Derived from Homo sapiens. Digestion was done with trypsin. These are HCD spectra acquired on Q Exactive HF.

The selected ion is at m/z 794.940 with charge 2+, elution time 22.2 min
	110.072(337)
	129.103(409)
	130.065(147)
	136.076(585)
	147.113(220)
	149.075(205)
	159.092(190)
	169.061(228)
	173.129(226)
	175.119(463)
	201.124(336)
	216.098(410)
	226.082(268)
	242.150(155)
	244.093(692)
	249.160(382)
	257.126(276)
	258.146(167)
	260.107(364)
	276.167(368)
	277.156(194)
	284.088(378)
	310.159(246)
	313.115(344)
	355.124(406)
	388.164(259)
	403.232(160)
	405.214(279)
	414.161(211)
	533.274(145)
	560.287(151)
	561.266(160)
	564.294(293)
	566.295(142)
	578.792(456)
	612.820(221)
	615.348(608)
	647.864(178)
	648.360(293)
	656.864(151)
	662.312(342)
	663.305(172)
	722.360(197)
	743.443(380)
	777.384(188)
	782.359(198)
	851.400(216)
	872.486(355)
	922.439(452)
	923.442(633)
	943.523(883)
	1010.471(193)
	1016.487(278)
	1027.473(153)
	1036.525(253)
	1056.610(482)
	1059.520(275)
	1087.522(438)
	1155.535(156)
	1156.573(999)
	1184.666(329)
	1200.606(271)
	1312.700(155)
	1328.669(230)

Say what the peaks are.
y1 +R 175.119
y2 +T 276.167
y5 +PLE 615.348
y6 +K 743.443
y7 +E 872.486
y8 +A 943.523
y9 +L 1056.610
y11++ +QQ 656.864
b2 +YL 277.156
b3 +Q 405.214
b4 +Q 533.274
b10 1184.666
y11-H2O++ 647.864
b11-H2O++ 648.360
a2 249.160
imm. Y 136.076

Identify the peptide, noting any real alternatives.
- YLQQLAEKPLETR, 99%

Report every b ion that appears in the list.
b2, b3, b4 and b10.

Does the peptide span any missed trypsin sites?
No missed cleavages.

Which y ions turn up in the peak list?
y1, y2, y5, y6, y7, y8, y9 and y11.

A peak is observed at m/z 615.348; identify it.
Peak at m/z 615.348, assigned y5: the last 5 residues (PLETR), charge 1+.